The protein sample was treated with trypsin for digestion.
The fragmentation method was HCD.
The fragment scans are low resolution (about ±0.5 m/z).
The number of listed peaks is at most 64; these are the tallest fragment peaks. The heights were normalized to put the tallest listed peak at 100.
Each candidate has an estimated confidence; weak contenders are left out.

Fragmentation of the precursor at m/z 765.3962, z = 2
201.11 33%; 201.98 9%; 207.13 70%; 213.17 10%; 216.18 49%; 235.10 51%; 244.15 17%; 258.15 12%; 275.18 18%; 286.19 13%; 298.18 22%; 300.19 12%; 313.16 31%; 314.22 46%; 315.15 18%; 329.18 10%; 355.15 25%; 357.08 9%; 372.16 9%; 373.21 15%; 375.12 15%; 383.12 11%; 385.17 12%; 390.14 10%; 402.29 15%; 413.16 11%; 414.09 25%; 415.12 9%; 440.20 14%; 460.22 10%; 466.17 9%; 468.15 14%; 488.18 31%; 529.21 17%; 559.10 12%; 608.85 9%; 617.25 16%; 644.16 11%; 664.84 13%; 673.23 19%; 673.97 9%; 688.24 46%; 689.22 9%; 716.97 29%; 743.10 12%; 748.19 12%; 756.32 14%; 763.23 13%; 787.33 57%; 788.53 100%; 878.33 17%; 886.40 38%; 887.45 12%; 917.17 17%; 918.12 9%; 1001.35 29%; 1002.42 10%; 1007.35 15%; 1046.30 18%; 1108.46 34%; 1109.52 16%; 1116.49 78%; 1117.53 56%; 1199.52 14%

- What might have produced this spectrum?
  PSKTDDVVAEIAER
Estimated probability: 99%

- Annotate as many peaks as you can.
  313.16 b3; 357.08 y3-H2O; 375.12 y3; 414.09 b4; 415.12 b4 13C; 488.18 y4; 529.21 b5; 617.25 y5; 644.16 b6; 673.23 y12++; 688.24 y6; 689.22 y6 13C; 716.97 y13++; 756.32 parent-H2O++; 787.33 y7; 886.40 y8; 887.45 y8 13C; 1001.35 y9; 1002.42 y9 13C; 1116.49 y10; 1117.53 y10 13C; 1199.52 y11-H2O

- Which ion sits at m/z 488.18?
  The ion observed at m/z 488.18 is y4. It represents the last 4 residues (IAER), charge 1+.

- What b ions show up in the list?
  b3, b4, b5 and b6.

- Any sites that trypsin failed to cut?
  1, namely after K3.